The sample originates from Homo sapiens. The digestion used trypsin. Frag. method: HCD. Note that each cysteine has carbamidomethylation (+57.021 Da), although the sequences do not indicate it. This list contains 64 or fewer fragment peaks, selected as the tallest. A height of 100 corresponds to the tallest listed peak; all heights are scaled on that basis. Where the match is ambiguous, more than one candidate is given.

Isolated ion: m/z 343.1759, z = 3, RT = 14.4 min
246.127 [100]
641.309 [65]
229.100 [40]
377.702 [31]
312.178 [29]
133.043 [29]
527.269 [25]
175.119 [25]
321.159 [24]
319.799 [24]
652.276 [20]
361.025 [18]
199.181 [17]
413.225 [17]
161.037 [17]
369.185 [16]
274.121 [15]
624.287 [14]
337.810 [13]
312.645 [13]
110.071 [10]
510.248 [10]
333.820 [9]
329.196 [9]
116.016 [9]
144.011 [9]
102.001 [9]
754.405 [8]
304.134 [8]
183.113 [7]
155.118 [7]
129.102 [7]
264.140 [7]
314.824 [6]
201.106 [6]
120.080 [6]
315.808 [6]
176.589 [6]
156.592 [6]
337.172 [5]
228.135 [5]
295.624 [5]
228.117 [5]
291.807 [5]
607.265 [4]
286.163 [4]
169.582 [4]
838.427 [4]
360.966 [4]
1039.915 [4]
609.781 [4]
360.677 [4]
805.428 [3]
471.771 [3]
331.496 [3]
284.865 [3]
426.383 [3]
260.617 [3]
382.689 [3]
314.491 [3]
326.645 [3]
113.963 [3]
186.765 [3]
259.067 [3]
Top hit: CIINNTHR [almost certain, 99%]
Modified residues: only the fixed ones | Calculated mass: 1026.5029 Da | Error: +2.9 ppm | Share of listed intensity explained: 56%
Explained peaks: [(175.119, "y1+"), (312.178, "y2+"), (156.592, "y2++"), (413.225, "y3+"), (527.269, "y4+"), (264.140, "y4++"), (641.309, "y5+"), (321.159, "y5++"), (377.702, "y6++"), (274.121, "b2+"), (510.248, "y4-NH3+"), (624.287, "y5-NH3+"), (312.645, "y5-NH3++"), (369.185, "y6-NH3++"), (133.043, "a1+"), (246.127, "a2+"), (337.172, "prec-H2O+++"), (228.135, "IN internal"), (110.071, "immonium H")]